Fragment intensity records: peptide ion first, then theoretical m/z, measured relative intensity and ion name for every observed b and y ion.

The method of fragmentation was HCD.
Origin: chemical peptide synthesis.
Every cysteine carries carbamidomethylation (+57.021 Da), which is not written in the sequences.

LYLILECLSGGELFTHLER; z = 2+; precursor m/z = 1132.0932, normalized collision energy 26
175.119	50	y1+
277.155	25	b2+
304.162	12	y2+
390.239	88	b3+
417.246	38	y3+
503.323	62	b4+
554.305	25	y4+
616.407	25	b5+
655.352	50	y5+
745.449	38	b6+
802.421	50	y6+
880.935	25	y15++
905.480	25	b7+
915.505	38	y7+
937.477	62	y16++
994.019	62	y17++
1018.564	38	b8+
1044.547	25	y8+
1101.569	50	y9+
1158.590	75	y10+
1245.622	100	y11+
1518.737	38	y13+
1647.780	12	y14+

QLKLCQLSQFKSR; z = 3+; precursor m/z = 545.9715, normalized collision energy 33
175.119	18	y1+
195.627	2	y3++
242.150	8	b2+
262.151	20	y2+
269.161	7	y4++
322.183	3	b5++
333.190	3	y5++
376.706	21	y6++
386.213	3	b6++
390.246	31	y3+
433.248	8	y7++
483.329	5	b4+
497.277	6	y8++
537.314	63	y4+
577.293	31	y9++
633.835	28	y10++
643.360	14	b5+
665.373	47	y5+
697.882	49	y11++
731.398	2	b12++
752.405	100	y6+
771.418	7	b6+
865.489	25	y7+
971.534	2	b8+
993.548	8	y8+
1153.578	7	y9+
1266.662	4	y10+

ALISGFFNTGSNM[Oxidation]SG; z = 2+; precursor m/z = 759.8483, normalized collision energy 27
163.071	31	y2+
185.128	100	b2+
298.213	56	b3+
310.107	31	y3+
385.245	25	b4+
424.150	17	y4+
442.266	9	b5+
511.182	9	y5+
568.203	26	y6+
589.334	40	b6+
669.251	51	y7+
736.403	22	b7+
783.294	31	y8+
930.362	23	y9+
951.493	16	b9+
1209.590	11	b12+
1221.484	17	y12+

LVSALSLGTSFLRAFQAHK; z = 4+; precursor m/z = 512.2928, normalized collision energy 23
213.160	28	b2+
300.192	2	b3+
371.229	6	b4+
402.224	3	y10+++
435.907	4	y11+++
454.914	7	y12+++
484.313	3	b5+
485.783	4	y8++
492.609	7	y13+++
521.619	2	y14+++
559.317	18	y9++
571.345	12	b6+
602.833	21	y10++
612.004	19	y17+++
645.027	4	y18+++
653.357	21	y11++
681.867	100	y12++
738.410	18	y13++
741.451	1	b8+
781.926	28	y14++
838.468	11	y15++

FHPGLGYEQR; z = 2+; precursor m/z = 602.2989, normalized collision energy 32
175.119	2	y1+
285.135	68	b2+
303.178	6	y2+
460.235	10	y8++
528.765	3	y9++
652.305	4	y5+
765.389	2	y6+
822.410	6	y7+
919.463	100	y8+

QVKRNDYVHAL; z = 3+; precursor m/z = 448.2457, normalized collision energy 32
132.102	95	y1+
203.139	100	y2+
340.198	55	y3+
494.254	37	y8++
502.270	16	b8++
558.301	63	y9++
570.799	63	b9++
602.330	13	y5+
606.318	26	b10++
607.836	11	y10++
741.400	13	b6+
987.501	29	y8+
1003.532	24	b8+

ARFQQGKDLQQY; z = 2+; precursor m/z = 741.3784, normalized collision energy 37
182.081	19	y1+
228.146	17	b2+
310.140	8	y2+
375.214	10	b3+
408.727	2	b7++
466.241	56	b8++
490.246	1	y8++
503.272	37	b4+
522.783	15	b9++
586.812	11	b10++
631.331	43	b5+
650.841	3	b11++
688.353	40	b6+
816.448	28	b7+
851.426	1	y7+
931.474	100	b8+
1044.558	17	b9+
1172.617	19	b10+

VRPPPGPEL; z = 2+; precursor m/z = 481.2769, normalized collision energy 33
132.102	23	y1+
225.645	2	b4++
256.177	45	b2+
261.145	2	y2+
302.682	5	b6++
351.208	6	b7++
353.230	5	b3+
358.197	12	y3+
415.219	3	y4+
512.271	16	y5+
604.357	100	b6+
609.324	27	y6+
701.409	2	b7+
706.377	33	y7+
830.452	28	b8+
862.478	2	y8+

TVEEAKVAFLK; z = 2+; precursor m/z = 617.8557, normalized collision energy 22
147.113	23	y1+
201.123	44	b2+
260.197	15	y2+
330.166	8	b3+
453.276	5	y8++
459.209	13	b4+
478.302	7	y4+
517.798	100	y9++
530.246	7	b5+
567.332	15	y10++
577.371	8	y5+
705.466	12	y6+
776.503	16	y7+
828.446	7	b8+
905.545	24	y8+
975.515	16	b9+
1034.588	81	y9+
1088.599	25	b10+

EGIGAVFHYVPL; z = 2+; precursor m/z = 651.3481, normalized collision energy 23
187.071	2	b2+
229.155	100	y2+
300.155	2	b3+
487.740	1	b9++
527.282	1	b6+
537.274	3	b10++
585.801	2	b11++
775.414	2	y6+
874.482	2	y7+
945.519	1	y8+
974.473	3	b9+
1002.541	5	y9+
1073.542	57	b10+